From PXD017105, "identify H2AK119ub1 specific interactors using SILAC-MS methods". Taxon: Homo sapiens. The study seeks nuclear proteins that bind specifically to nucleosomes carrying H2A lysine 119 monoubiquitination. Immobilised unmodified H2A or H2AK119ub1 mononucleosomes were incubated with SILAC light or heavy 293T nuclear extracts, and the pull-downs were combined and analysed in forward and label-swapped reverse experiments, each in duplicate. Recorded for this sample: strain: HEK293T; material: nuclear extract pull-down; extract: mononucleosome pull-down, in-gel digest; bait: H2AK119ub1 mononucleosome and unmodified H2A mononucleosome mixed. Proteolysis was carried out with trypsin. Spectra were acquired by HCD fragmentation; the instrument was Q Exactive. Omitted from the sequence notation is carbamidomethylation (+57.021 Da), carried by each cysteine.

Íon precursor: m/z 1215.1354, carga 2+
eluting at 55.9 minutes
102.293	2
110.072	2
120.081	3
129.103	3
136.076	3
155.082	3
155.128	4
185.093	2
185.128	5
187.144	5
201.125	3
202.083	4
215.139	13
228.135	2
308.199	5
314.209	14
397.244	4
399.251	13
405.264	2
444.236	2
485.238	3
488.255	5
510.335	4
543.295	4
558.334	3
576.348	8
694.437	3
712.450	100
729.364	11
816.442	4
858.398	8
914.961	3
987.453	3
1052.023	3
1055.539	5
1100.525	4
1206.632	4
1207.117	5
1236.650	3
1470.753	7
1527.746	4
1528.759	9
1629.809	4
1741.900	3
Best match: TLLCLSLTGPHK[+8.0142]LEEGEVAMGR[+10.0083] (confident, 99%)
Modified residues: a heavy SILAC label on K12 and a heavy SILAC label on R22 | Elemental formula: C91[13C]12H175N23[15N]6O33S2 | Calculated monoisotopic mass: 2428.2573 Da | Precursor error: -0.4 ppm | Bonds covered: 13 of 21 | Order not shown by the fragments: T1-L2, L3-C4, L7-T8, P10-H11, G16-E17, V18-G21
Annotated peaks:
int. LSL: 314.21
b2: 215.14
y7: 729.36
y8: 858.40
y13: 1470.75
a2: 187.14
y1: 185.13
b4: 488.26
y10: 1100.53
y5: 543.30
p-NH3++: 1206.63
y14: 1527.75
y11: 1236.65
y16: 1741.90
y17++: 914.96
y9: 987.45
imm(H): 110.07